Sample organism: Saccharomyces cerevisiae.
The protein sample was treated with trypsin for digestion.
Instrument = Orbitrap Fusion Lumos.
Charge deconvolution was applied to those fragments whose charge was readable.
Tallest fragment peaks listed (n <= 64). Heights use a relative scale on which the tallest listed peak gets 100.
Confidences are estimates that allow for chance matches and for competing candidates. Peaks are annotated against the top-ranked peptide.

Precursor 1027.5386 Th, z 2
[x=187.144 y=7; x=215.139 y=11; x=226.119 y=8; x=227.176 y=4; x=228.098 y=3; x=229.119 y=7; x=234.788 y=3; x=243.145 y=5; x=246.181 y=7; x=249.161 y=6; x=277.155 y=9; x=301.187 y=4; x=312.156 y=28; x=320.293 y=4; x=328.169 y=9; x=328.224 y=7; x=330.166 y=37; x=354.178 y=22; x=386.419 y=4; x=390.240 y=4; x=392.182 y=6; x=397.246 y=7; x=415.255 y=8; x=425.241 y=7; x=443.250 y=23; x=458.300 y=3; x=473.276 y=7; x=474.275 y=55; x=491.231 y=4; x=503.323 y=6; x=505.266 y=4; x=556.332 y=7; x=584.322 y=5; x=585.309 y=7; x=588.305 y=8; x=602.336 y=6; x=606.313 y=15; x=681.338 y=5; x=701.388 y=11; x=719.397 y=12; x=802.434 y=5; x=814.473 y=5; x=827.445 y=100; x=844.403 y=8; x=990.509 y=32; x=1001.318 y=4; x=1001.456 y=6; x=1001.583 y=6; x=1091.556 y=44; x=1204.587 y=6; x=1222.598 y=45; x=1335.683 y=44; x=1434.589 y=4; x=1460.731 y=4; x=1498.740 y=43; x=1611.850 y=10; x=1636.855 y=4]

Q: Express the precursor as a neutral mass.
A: Evaluating 2 × (m/z − 1.00728) gives 2053.063 Da.

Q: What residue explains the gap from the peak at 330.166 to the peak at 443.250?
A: The residue matching the gap of 113.084 is leucine or isoleucine (L/I), residue mass 113.084.

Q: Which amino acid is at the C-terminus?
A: Lysine [K].

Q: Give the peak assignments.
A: y7 = 827.445, y4 = 474.275, y10 = 1222.598, y9 = 1091.556, y11 = 1335.683, y12 = 1498.740, b3 = 330.166, y8 = 990.509, b3-H2O = 312.156, b4 = 443.250, int PQQ = 354.178, b6 = 719.397, int TL = 215.139, b6-H2O = 701.388, int PMV = 328.169, int LY = 277.155, a4 = 415.255, int PQ = 226.119, b4-H2O = 425.241, y5-NH3 = 585.309, int TL-CO = 187.144, b5 = 556.332, b2 = 229.119, int TLL = 328.224, y2 = 246.181, y10-H2O = 1204.587, int LLYL = 503.323, y5 = 602.336, int LY-CO = 249.161, int PQQPMV = 681.338, b7-H2O = 814.473, int LLY = 390.240, int LL = 227.176

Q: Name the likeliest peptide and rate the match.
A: IDTLLYLMTYPQQPMVK
Match confidence: 99%
Alternatives: n/a

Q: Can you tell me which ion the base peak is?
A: At m/z 827.445 the ion is y7, which denotes the last 7 residues (PQQPMVK), charge 1+.